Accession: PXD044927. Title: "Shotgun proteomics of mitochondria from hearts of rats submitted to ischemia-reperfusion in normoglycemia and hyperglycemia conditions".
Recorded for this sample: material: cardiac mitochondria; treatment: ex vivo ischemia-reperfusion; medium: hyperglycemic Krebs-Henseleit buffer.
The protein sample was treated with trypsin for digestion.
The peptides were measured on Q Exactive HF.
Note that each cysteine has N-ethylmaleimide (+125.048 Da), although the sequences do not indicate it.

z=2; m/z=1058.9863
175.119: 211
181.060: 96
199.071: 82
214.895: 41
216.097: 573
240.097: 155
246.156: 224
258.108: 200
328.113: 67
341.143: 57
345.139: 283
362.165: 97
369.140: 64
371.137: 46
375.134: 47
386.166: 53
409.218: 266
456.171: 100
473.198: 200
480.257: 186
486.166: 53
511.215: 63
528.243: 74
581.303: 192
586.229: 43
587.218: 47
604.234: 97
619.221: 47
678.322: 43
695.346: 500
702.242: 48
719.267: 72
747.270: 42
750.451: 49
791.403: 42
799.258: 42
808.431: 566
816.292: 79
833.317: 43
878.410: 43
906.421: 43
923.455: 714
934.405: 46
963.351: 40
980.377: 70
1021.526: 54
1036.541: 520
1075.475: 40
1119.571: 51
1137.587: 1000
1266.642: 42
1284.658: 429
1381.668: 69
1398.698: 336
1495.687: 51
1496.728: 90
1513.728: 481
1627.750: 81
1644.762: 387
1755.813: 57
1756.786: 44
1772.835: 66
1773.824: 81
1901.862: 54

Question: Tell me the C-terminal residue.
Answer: Arginine (R).

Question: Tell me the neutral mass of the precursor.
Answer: Neutral mass = 2 × (m/z − 1.00728) = 2115.958 Da.

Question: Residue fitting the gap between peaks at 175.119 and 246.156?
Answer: Delta = 71.037; match: alanine (A) (residue mass 71.037).

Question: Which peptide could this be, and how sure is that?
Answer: SQEQMDNFTLDINTAYAR - 99%

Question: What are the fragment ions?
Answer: 175.119 [y(1)], 199.071 [b(2)-NH3], 216.097 [b(2)], 240.097 [internal QE-H2O], 246.156 [y(2)], 258.108 [internal QE], 328.113 [b(3)-NH3], 345.139 [b(3)], 375.134 [internal QMD], 386.166 [internal QEQ], 409.218 [y(3)], 456.171 [b(4)-NH3], 473.198 [b(4)], 480.257 [y(4)], 581.303 [y(5)], 586.229 [b(5)-H2O], 587.218 [b(5)-NH3], 604.234 [b(5)], 678.322 [y(6)-NH3], 695.346 [y(6)], 702.242 [b(6)-NH3], 719.267 [b(6)], 791.403 [y(7)-NH3], 808.431 [y(7)], 878.410 [y(15)-NH3++], 923.455 [y(8)], 963.351 [b(8)-NH3], 980.377 [b(8)], 1036.541 [y(9)], 1119.571 [y(10)-H2O], 1137.587 [y(10)], 1266.642 [y(11)-H2O], 1284.658 [y(11)], 1381.668 [y(12)-NH3], 1398.698 [y(12)], 1513.728 [y(13)], 1627.750 [y(14)-NH3], 1644.762 [y(14)], 1755.813 [y(15)-NH3], 1772.835 [y(15)], 1773.824 [y(15) iso1], 1901.862 [y(16)]

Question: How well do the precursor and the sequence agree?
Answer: Compared with the calculated m/z (1058.9838), the error amounts to +2.3 ppm.

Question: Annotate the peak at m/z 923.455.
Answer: That peak, m/z 923.455, is y(8): the last 8 residues (DINTAYAR), charge 1+.